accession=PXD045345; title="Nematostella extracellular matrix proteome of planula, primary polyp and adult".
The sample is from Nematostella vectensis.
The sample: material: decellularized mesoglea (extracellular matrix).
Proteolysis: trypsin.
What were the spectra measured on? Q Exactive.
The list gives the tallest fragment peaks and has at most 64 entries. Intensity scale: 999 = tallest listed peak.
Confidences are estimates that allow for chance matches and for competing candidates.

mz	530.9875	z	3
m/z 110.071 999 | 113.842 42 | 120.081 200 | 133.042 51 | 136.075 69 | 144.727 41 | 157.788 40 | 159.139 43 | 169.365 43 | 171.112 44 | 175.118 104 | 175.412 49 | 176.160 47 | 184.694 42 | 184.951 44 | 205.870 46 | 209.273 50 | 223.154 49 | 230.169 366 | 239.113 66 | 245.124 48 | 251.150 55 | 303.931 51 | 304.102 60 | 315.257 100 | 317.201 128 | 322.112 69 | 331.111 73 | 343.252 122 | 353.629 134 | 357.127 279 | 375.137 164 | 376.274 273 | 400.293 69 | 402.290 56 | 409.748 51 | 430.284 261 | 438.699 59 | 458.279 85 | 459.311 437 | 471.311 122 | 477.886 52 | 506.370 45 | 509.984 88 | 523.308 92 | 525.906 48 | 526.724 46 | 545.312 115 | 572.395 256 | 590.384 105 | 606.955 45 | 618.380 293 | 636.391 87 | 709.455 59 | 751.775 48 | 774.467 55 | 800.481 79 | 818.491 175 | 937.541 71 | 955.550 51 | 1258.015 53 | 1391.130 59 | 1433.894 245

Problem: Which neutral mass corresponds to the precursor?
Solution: Subtract 1.00728 from the m/z and multiply the result by 3: 1589.941 Da.

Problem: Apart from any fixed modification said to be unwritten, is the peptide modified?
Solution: Yes, list a TMT 6/10/11-plex tag on the N-terminus, oxidation on M9 and a TMT 6/10/11-plex tag on K10.

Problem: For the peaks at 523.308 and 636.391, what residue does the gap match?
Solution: Gap of 113.083 observed, consistent with residue mass 113.084 for leucine or isoleucine (L/I).

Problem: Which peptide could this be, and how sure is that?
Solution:
#1 (tmt)-IAGFVTHLM(ox)K(tmt): 99%

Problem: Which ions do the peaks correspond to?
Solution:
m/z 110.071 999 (imm(H)) | 113.842 42 (n/a) | 120.081 200 (imm(F)) | 133.042 51 (n/a) | 136.075 69 (n/a) | 144.727 41 (n/a) | 157.788 40 (n/a) | 159.139 43 (n/a) | 169.365 43 (n/a) | 171.112 44 (n/a) | 175.118 104 (n/a) | 175.412 49 (n/a) | 176.160 47 (n/a) | 184.694 42 (n/a) | 184.951 44 (n/a) | 205.870 46 (n/a) | 209.273 50 (n/a) | 223.154 49 (n/a) | 230.169 366 (intact tag) | 239.113 66 (n/a) | 245.124 48 (n/a) | 251.150 55 (n/a) | 303.931 51 (n/a) | 304.102 60 (n/a) | 315.257 100 (a1+) | 317.201 128 (n/a) | 322.112 69 (n/a) | 331.111 73 (n/a) | 343.252 122 (b1+) | 353.629 134 (n/a) | 357.127 279 (n/a) | 375.137 164 (n/a) | 376.274 273 (y1+) | 400.293 69 (n/a) | 402.290 56 (n/a) | 409.748 51 (n/a) | 430.284 261 (n/a) | 438.699 59 (n/a) | 458.279 85 (n/a) | 459.311 437 (y2-CH4SO+) | 471.311 122 (b3+) | 477.886 52 (n/a) | 506.370 45 (n/a) | 509.984 88 (n/a) | 523.308 92 (y2+) | 525.906 48 (n/a) | 526.724 46 (n/a) | 545.312 115 (n/a) | 572.395 256 (y3-CH4SO+) | 590.384 105 (a4+) | 606.955 45 (n/a) | 618.380 293 (b4+) | 636.391 87 (y3+) | 709.455 59 (y4-CH4SO+) | 751.775 48 (n/a) | 774.467 55 (n/a) | 800.481 79 (b6-H2O+) | 818.491 175 (b6+) | 937.541 71 (b7-H2O+) | 955.550 51 (b7+) | 1258.015 53 (n/a) | 1391.130 59 (n/a) | 1433.894 245 (n/a)